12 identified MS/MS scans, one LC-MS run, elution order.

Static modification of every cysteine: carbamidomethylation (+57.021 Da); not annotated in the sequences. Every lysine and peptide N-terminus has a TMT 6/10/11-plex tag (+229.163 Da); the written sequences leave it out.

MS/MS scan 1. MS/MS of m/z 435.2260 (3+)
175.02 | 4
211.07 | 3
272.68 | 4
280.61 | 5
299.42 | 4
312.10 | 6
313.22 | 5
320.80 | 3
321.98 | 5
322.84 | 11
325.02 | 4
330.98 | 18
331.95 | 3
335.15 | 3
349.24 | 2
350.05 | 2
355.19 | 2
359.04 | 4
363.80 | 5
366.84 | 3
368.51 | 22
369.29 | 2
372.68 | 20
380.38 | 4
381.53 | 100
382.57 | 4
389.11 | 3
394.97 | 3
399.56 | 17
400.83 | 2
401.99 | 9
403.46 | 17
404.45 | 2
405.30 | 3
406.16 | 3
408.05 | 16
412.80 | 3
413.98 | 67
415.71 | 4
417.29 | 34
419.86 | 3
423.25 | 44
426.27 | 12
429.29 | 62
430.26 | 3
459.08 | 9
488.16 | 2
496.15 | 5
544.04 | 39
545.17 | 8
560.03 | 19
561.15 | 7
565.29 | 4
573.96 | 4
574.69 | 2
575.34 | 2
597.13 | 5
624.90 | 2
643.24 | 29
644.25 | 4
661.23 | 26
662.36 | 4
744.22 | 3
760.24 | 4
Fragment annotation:
y1: 175.02
y4(2+): 280.61
y2: 312.10
y5(2+): 330.98
b1: 359.04
b5(2+): 372.68
b6-18(2+): 413.98
b6(2+): 423.25
precursor-18(3+): 429.29
y3: 459.08
b3: 544.04
b3 M+1: 545.17
y4: 560.03
y4 M+1: 561.15
b4: 643.24
b4 M+1: 644.25
y5: 661.23
y5 M+1: 662.36
b5: 744.22
y6: 760.24
Sequence: EGQVTTM(+15.99)HR - firm

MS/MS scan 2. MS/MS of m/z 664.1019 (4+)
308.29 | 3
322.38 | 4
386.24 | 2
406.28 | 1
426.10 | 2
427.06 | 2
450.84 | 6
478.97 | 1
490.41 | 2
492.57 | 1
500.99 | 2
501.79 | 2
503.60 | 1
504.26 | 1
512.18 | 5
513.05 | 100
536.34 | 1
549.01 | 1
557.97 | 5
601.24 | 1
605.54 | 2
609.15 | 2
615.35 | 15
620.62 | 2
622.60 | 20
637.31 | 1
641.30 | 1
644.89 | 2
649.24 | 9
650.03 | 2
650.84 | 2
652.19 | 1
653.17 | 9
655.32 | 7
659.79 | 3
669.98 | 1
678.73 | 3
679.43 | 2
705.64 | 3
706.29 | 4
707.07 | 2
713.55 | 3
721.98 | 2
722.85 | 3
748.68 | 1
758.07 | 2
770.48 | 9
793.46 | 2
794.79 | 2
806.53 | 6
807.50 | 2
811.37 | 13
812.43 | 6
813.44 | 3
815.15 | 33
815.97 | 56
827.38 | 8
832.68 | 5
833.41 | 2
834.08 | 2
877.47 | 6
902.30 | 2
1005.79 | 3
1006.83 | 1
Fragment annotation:
y5(2+): 308.29
b3(2+): 322.38
b6(2+): 450.84
y9(2+): 513.05
b8(2+): 557.97
y5: 615.35
b9(2+) or y17-18(3+): 622.60
y12(2+): 649.24
precursor-18(4+): 659.79
y14(2+): 770.48
y7: 811.37
y7 M+1: 812.43
b13(2+): 815.15
y16(2+): 877.47
Sequence: RQEGAETLELSADGRPVTTHTR - firm

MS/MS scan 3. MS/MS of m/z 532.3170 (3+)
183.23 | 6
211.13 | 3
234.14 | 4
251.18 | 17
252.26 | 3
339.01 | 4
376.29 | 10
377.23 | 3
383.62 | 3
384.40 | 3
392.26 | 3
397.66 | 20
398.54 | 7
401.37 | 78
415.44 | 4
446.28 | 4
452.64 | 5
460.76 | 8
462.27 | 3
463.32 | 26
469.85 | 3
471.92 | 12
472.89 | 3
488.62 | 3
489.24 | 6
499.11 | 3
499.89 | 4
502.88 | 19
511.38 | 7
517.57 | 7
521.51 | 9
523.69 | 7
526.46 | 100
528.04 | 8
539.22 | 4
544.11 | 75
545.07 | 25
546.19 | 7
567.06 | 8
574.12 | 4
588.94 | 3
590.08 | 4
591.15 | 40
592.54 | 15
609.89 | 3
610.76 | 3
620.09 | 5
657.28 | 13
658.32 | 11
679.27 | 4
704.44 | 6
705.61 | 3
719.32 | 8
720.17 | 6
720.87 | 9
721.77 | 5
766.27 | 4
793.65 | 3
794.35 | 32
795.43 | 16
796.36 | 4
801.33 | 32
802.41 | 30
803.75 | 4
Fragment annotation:
y1: 376.29
y1 M+1: 377.23
b5(2+): 397.66
y5(2+): 401.37
y2: 463.32
y6(2+): 469.85
b7(2+): 502.88
b3: 544.11
b3 M+1: 545.07
y3: 591.15
b4: 657.28
y4: 704.44
y4 M+1: 705.61
b5: 794.35
b5 M+1: 795.43
y5: 801.33
Sequence: AQDLHPLQSK - firm

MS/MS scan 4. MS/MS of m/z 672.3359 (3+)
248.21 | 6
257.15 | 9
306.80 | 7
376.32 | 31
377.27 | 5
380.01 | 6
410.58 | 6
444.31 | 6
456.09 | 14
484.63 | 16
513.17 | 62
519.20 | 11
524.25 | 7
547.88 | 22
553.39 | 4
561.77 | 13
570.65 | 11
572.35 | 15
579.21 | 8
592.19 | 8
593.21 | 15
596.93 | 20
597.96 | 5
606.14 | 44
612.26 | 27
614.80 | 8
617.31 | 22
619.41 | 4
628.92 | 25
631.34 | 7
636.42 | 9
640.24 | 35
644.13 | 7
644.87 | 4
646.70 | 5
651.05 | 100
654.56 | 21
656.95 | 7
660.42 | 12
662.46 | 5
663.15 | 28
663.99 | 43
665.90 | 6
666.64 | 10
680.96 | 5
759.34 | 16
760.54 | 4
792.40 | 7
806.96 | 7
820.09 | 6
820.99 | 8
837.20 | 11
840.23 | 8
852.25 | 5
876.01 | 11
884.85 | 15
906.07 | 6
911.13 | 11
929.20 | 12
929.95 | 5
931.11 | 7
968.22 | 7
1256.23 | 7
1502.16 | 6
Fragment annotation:
y2(2+): 257.15
y3(2+): 306.80
y1: 376.32
y1 M+1: 377.27
y6(2+): 444.31
b6(2+): 456.09
b7(2+): 484.63
y2: 513.17
y7(2+): 524.25
b3: 579.21
b9(2+): 593.21
y3: 612.26
b10(2+): 628.92
b4-17: 663.15
y4: 759.34
y4 M+1: 760.54
b5: 840.23
b7: 968.22
Sequence: DAYTCAGCGAFVHK - firm

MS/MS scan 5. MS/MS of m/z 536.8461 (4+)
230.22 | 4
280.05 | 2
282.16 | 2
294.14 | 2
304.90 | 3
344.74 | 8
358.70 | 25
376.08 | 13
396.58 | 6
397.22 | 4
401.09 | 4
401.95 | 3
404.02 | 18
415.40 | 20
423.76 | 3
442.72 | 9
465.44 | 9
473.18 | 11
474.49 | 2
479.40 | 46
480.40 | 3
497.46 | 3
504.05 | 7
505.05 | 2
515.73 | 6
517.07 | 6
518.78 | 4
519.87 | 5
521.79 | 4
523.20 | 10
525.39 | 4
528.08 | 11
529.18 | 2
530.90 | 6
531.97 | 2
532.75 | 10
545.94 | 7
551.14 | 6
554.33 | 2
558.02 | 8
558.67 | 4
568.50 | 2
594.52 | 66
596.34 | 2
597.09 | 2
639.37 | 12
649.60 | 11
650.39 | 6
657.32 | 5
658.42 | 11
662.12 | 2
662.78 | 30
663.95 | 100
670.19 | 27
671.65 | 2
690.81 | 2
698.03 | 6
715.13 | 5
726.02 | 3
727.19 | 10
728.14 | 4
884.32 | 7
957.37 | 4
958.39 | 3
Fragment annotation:
b2(2+): 358.70
y1: 376.08
b3(2+): 415.40
y2: 473.18
b4(2+): 479.40
b5(2+): 528.08
y5(2+): 545.94
b8(3+): 558.02
y6(2+): 594.52
y8(2+): 715.13
Sequence: KEIQPPYKPK - firm

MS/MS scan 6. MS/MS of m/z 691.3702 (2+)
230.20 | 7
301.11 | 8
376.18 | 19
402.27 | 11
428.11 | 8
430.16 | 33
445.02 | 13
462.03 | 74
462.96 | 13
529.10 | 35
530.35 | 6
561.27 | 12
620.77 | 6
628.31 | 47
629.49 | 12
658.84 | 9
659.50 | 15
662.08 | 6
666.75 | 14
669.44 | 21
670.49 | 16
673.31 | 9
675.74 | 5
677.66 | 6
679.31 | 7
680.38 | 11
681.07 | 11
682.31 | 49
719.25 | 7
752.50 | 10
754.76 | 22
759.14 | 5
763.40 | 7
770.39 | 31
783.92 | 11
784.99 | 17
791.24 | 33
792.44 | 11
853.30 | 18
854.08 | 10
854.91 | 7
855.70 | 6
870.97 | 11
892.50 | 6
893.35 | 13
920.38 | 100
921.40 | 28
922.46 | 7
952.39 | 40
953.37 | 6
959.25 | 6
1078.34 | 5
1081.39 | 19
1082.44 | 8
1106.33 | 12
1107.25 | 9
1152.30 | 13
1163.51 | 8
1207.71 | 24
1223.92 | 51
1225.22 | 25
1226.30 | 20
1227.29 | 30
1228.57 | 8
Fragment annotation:
b1: 301.11
a2: 402.27
b2: 430.16
y3-17: 445.02
y3: 462.03
y3 M+1: 462.96
b3: 529.10
b4: 628.31
b4 M+1: 629.49
precursor-18(2+): 682.31
a5: 763.40
b5: 791.24
y6: 853.30
b6: 920.38
b6 M+1: 921.40
y7: 952.39
y7 M+1: 953.37
y8: 1081.39
y8 M+1: 1082.44
b7: 1106.33
b7 M+1: 1107.25
Sequence: AEVVYEWTR - firm

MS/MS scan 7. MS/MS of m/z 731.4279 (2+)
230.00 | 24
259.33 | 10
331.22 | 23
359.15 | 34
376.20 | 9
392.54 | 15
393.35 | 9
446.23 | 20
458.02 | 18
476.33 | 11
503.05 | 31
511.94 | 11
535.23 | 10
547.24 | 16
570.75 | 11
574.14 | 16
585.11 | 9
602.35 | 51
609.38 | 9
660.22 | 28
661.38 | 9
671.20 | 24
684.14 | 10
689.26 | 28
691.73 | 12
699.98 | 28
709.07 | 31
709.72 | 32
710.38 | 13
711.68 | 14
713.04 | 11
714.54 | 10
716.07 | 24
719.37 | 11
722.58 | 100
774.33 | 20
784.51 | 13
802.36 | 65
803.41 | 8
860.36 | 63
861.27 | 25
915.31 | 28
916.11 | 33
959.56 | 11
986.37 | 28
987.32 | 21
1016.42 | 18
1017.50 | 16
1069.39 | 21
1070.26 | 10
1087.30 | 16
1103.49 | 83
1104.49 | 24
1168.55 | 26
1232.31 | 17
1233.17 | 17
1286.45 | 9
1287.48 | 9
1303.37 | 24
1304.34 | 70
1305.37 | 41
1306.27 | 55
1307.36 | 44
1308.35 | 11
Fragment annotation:
a1: 331.22
b1: 359.15
b2: 446.23
y4: 476.33
b3: 503.05
y5: 547.24
a4: 574.14
b4: 602.35
y6: 660.22
y6 M+1: 661.38
b5-18: 671.20
b5: 689.26
precursor-18(2+): 722.58
b6: 802.36
b6 M+1: 803.41
y8: 860.36
y8 M+1: 861.27
b7: 915.31
y9: 959.56
b8: 986.37
b8 M+1: 987.32
y10: 1016.42
b9-18: 1069.39
b9-18 M+1: 1070.26
b9: 1087.30
y11: 1103.49
y11 M+1: 1104.49
b10-18: 1168.55
Sequence: ESGVSLIATVTR - firm

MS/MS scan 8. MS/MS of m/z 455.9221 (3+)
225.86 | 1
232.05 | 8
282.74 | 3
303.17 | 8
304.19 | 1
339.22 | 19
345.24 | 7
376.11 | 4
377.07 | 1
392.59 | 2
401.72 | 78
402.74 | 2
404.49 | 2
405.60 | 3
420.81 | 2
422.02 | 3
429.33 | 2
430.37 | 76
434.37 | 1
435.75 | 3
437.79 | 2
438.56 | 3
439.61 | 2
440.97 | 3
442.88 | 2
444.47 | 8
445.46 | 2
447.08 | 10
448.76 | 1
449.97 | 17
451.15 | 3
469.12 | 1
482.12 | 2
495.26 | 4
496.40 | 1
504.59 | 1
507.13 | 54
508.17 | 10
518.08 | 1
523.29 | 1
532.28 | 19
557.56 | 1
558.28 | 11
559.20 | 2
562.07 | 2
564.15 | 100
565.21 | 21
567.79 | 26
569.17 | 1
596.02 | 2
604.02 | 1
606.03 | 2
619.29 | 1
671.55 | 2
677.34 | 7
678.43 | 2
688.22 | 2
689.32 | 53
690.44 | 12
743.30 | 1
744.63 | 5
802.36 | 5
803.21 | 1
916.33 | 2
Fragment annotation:
y2: 232.05
y6(2+): 282.74
y3: 303.17
y7(2+): 339.22
b6(2+): 401.72
b7(2+): 430.37
y5: 507.13
y5 M+1: 508.17
b9(2+): 532.28
b4: 558.28
b4 M+1: 559.20
y6: 564.15
y6 M+1: 565.21
b10(2+): 567.79
y7: 677.34
y7 M+1: 678.43
b5: 689.32
b5 M+1: 690.44
b6: 802.36
b6 M+1: 803.21
b8: 916.33
Sequence: LGSAMIGGFAGR - firm

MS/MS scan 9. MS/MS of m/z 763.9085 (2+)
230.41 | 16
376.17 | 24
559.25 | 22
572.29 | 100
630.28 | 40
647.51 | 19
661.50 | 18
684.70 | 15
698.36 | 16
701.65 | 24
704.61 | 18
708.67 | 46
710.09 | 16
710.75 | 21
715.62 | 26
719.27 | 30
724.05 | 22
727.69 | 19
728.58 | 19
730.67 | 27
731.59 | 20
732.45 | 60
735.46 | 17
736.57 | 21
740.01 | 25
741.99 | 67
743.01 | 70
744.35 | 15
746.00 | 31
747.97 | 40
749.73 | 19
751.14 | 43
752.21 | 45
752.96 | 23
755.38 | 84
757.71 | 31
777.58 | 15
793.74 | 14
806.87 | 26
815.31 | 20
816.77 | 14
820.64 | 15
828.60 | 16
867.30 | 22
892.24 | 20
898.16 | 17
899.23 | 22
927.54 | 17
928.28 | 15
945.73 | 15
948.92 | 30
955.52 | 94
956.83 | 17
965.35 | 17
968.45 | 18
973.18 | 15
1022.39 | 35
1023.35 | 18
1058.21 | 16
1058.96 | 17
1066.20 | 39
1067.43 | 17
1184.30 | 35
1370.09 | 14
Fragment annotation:
b3: 559.25
y4: 572.29
b4: 630.28
b7: 955.52
y8: 968.45
y10: 1184.30
Sequence: LSEAPLDSFYR - good

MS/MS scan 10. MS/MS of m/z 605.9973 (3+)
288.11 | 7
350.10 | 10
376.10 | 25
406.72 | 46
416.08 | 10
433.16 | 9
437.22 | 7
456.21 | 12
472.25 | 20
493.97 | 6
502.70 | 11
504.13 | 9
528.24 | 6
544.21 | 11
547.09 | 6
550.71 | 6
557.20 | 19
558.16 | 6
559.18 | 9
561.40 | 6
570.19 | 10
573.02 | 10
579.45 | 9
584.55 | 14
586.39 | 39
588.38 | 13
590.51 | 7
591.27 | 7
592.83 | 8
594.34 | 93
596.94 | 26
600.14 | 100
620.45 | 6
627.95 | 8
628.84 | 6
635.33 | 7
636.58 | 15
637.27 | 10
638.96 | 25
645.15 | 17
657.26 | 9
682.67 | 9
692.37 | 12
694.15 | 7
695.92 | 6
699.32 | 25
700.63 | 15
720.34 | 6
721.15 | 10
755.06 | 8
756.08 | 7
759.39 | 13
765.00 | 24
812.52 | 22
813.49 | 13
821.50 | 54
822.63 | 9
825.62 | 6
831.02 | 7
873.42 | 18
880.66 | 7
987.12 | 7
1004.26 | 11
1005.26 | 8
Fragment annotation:
y2: 288.11
b5(2+): 406.72
y3: 416.08
y7(2+): 437.22
b6(2+): 472.25
y8(2+): 502.70
y4: 544.21
y9(2+): 559.18
b3 or b8(2+): 586.39
precursor-18(3+): 600.14
b9-18(2+): 627.95
b9(2+): 637.27
y5: 645.15
y11(2+): 695.92
b4: 699.32
y6: 759.39
b11(2+): 765.00
b5: 812.52
b5 M+1: 813.49
b12(2+): 821.50
y7: 873.42
Sequence: VPCILMNNTQQLR - firm

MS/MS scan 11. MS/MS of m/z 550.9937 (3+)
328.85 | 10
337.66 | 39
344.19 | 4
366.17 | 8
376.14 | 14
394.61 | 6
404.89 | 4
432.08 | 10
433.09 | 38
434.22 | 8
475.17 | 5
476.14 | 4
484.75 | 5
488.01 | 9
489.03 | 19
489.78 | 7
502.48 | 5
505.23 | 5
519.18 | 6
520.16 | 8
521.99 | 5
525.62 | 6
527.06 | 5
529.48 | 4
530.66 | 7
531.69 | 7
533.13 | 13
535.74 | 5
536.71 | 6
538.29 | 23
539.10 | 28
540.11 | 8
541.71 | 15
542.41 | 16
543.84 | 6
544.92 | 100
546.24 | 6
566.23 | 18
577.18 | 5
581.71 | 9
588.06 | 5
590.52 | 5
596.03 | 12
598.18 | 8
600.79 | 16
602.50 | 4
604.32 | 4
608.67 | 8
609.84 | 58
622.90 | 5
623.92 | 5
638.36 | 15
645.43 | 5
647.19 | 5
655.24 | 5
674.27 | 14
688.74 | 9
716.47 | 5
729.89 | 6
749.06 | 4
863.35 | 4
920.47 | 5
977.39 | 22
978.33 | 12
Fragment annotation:
y5(2+): 337.66
y6(2+): 366.17
y1: 376.14
y7(2+): 394.61
y2: 433.09
y2 M+1: 434.22
b7(2+): 489.03
y3: 520.16
b8(2+): 538.29
precursor-18(3+): 544.92
b9(2+): 566.23
y4: 577.18
y10(2+): 598.18
b10-18(2+): 600.79
b10(2+): 609.84
b11(2+): 638.36
y5: 674.27
b4: 716.47
b5: 863.35
b6: 920.47
b7: 977.39
b7 M+1: 978.33
Sequence: IIFLM(+15.99)GGPGSGK - firm

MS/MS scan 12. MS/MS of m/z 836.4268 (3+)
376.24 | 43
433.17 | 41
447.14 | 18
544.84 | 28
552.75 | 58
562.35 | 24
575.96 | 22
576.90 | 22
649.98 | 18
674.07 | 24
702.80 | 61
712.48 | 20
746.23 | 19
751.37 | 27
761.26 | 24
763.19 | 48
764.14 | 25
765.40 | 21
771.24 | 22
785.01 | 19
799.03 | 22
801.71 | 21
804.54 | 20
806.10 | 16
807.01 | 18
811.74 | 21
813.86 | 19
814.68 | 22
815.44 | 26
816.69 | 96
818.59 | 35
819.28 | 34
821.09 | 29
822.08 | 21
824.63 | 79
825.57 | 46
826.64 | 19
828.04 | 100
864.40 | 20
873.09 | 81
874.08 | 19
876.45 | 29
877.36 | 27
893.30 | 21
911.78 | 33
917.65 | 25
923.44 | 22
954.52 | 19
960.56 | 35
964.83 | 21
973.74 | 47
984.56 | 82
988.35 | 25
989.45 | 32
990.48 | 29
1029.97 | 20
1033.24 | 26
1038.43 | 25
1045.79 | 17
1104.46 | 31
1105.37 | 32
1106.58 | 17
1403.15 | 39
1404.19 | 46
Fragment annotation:
y1: 376.24
y2: 433.17
y8(2+): 552.75
y3: 562.35
y10(2+): 674.07
b10(2+): 702.80
y5-17: 746.23
y5: 763.19
y5 M+1: 764.14
y13(2+) or b12(2+): 816.69
b13(2+): 873.09
y6 or b5: 876.45
b15(2+): 973.74
b6: 989.45
b16(2+): 1038.43
y8: 1104.46
Sequence: APEWYIGDQNPMLNSEGK - good

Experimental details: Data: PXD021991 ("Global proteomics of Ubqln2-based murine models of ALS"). Species listed for the study: Homo sapiens and Mus musculus. Digestion enzyme: trypsin. Fragmentation used: CID. Fragment tolerance: 0.5 m/z.